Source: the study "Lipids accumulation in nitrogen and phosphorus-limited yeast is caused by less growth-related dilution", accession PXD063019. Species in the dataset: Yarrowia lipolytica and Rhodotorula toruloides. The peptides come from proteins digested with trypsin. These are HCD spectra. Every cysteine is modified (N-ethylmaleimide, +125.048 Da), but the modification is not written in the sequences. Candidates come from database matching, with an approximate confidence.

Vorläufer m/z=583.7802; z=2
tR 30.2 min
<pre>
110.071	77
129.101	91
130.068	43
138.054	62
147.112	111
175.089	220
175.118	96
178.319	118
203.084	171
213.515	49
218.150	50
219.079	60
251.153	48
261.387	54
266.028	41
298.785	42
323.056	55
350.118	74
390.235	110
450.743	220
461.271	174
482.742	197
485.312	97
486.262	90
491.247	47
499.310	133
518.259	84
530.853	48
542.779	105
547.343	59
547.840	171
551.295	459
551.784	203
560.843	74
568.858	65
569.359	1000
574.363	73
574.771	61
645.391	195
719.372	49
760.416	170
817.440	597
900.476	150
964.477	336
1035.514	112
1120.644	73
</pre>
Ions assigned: 147.112 = y1; 218.150 = y2; 390.235 = y4; 461.271 = y5; 645.391 = y7; 760.416 = y8; 817.440 = y9; 964.477 = y10; 482.742 = y10²⁺; 1035.514 = y11; 518.259 = y11²⁺; 203.084 = b2; 350.118 = b3; 129.101 = y1-H2O; 900.476 = y10-CH4SO; 450.743 = y10-CH4SO²⁺; 486.262 = y11-CH4SO²⁺; 175.089 = a2; 551.784 = precursor-CH4SO²⁺; 574.771 = precursor-H2O²⁺; 219.079 = internal AM(+15.99)
Ranking:
#1 MAM(+15.99)GDALAATAK, probability 99%
PTMs: oxidation on M3
Explained intensity: 53%
Backbone bonds with an ion: 9 of 11
Neutral mass: 1165.546 Da
Stretches of unproven order: A6-L7, A9-T10